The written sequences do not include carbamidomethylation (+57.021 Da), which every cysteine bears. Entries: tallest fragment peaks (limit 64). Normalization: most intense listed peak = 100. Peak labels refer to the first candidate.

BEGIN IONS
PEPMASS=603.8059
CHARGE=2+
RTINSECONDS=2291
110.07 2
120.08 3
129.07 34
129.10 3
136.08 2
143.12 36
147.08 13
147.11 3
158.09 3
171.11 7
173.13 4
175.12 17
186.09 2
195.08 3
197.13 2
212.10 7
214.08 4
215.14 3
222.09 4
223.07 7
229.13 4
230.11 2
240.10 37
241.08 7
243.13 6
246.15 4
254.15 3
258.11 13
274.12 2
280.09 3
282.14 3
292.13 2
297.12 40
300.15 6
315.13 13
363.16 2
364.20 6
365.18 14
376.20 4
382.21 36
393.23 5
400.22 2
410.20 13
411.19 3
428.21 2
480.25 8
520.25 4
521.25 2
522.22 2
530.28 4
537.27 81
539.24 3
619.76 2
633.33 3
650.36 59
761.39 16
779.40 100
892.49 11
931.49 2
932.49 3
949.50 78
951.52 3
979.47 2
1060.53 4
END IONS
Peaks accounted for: 175.12 y1 | 246.15 y2 | 480.25 y4 | 537.27 y5 | 650.36 y6 | 779.40 y7 | 892.49 y8 | 949.50 y9 | 258.11 b2 | 315.13 b3 | 428.21 b4 | 158.09 y1-NH3 | 229.13 y2-NH3 | 376.20 y3-NH3 | 633.33 y6-NH3 | 761.39 y7-H2O | 931.49 y9-H2O | 530.28 y10-H2O++ | 240.10 b2-H2O | 297.12 b3-H2O | 410.20 b4-H2O | 539.24 b5-H2O | 230.11 a2 | 400.22 a4 | 143.12 internal GI-CO | 171.11 internal GI | 186.09 internal QG | 215.14 internal IE-CO | 243.13 internal IE | 274.12 internal GSF-H2O | 282.14 internal GIE-H2O | 292.13 internal GSF | 300.15 internal GIE | 363.16 internal GSFA | 120.08 immonium F
Candidates, best first:
* EQGIEIGSFAR [99%]
Formula: C52H83N15O18
Monoisotopic mass: 1205.6041 Da
Explained intensity: 76%
Bonds covered: 8 of 10
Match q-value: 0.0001
Residues the ladder does not order: E1-Q2, S8-F9

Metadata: Cleaved with trypsin. Instrument and fragmentation method: Orbitrap Exploris 480, HCD.